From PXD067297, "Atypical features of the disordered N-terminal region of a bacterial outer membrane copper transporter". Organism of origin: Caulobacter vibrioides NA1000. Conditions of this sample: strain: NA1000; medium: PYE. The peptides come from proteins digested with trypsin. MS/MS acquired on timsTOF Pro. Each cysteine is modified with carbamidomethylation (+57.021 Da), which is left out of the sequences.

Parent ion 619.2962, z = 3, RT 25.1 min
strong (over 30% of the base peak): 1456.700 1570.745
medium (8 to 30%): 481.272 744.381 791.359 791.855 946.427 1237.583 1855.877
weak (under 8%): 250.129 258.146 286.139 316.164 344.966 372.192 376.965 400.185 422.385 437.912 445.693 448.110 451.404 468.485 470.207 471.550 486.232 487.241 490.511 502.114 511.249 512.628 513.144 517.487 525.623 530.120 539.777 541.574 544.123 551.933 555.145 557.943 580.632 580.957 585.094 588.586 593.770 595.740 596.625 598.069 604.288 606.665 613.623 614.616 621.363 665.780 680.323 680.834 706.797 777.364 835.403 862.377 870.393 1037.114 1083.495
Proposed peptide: N[+0.9840]AVNPYLHSDYTPAHR
Est. probability: 70%
Interpreted peaks: a3 = 258.146, b3 = 286.139, b4 = 400.185, parent-NH3+++ = 613.623, y11++ = 680.323, y6 = 744.381, y13-NH3++ = 777.364, y14++ = 835.403, y8 = 946.427, y9 = 1083.495, y12 = 1456.700, y13 = 1570.745, parent = 1855.877